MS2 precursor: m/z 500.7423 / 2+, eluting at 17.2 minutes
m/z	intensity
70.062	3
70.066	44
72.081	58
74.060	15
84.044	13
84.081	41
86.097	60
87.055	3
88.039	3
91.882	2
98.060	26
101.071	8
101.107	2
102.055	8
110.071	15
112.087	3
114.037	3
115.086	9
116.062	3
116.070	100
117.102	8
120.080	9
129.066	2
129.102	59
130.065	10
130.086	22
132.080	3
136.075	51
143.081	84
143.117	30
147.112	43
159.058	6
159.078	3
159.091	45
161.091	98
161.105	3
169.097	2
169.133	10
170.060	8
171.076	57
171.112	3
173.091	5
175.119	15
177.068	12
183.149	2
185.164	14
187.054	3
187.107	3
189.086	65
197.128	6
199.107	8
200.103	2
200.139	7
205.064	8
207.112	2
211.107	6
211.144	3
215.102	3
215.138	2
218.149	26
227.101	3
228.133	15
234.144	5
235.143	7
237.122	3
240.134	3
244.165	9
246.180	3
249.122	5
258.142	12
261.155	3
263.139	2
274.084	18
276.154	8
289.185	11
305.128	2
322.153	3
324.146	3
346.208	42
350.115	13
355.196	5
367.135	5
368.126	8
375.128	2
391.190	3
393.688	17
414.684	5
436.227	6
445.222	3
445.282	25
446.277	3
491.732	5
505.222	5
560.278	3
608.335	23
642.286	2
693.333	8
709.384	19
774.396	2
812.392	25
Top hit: STCTYVGAAK - 0.99
Modifications: none; Chemical formula: C42H69N11O15S; Precursor error: +0.5 ppm; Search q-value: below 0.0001; Measured neutral mass: 999.470 Da; Order taken from the database: S1-T2, Y5-V6
Interpreted peaks: 72.081: immonium V, 74.060: immonium T, 84.081: immonium K-NH3, 101.107: immonium K, 129.102: y1-H2O, 130.086: y1-NH3, 136.075: immonium Y, 147.112: y1, 161.091: a2, 171.076: b2-H2O, 189.086: b2, 200.103: int GAA, 200.139: y2-H2O, 218.149: y2, 228.133: int VGA, 274.084: b3-H2O, 289.185: y3, 346.208: y4, 350.115: int CTY-H2O, 355.196: y7++, 368.126: int CTY, 375.128: b4-H2O, 491.732: precursor-H2O++, 608.335: y6, 709.384: y7, 812.392: y8

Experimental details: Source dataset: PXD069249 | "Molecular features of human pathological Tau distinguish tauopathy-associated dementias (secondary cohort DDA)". Derived from Homo sapiens. Brain homogenised, sarkosyl-insoluble fraction isolated, FASP digestion with trypsin, C18 desalting; nanoLC (120 min gradient, C18) on Q Exactive, label-free DDA with HCD. Conditions of this sample: material: brain tissue, Brodmann area 39; extract: sarkosyl-insoluble fraction; clinical group: progressive supranuclear palsy. Protein digestion was performed with trypsin. Measured on Q Exactive HF (HCD).